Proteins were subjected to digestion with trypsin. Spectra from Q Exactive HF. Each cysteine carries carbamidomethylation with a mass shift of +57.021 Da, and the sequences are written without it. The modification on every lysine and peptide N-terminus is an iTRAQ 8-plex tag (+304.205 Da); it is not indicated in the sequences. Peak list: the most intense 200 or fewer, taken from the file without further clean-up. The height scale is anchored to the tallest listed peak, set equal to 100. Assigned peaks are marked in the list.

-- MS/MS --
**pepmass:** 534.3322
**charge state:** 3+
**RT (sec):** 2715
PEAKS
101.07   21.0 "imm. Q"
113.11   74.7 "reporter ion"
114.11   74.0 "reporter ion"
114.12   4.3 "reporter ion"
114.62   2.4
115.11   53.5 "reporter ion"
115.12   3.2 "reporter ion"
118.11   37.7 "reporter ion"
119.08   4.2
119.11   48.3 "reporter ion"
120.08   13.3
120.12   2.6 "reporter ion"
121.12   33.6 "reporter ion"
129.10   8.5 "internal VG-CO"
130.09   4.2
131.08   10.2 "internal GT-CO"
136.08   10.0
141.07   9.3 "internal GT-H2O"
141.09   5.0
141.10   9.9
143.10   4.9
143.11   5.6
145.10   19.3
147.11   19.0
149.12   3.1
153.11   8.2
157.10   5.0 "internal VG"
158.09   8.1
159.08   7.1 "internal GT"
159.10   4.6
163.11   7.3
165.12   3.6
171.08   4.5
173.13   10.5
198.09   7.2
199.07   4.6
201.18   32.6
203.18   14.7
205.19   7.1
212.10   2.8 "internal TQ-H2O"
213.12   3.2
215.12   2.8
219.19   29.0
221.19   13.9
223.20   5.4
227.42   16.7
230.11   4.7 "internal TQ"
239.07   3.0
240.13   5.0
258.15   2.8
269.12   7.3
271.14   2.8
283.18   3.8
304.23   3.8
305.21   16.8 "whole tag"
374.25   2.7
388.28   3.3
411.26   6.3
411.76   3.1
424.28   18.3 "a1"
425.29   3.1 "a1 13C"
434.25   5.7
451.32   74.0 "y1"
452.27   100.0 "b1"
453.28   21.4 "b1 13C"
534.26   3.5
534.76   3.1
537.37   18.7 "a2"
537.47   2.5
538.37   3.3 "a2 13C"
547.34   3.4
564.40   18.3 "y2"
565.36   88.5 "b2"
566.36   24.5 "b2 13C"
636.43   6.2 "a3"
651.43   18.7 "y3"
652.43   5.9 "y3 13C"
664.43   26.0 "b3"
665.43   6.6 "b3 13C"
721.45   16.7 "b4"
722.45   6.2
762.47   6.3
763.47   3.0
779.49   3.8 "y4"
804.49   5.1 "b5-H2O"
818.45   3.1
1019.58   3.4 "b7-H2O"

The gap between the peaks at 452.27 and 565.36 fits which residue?
It works out to 113.09, which fits leucine or isoleucine (L/I) (residue mass 113.08).

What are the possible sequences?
{"FLVGTQSLK": "high"}

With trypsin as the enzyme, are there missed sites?
No.

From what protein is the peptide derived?
EARP and GARP complex-interacting protein 1 (EIPR1, A0A8C2PMK7), residues 86 to 94.

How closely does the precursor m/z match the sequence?
By calculation the m/z is 534.3343, which means an error of -3.9 ppm.

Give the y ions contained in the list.
y1, y2, y3 and y4.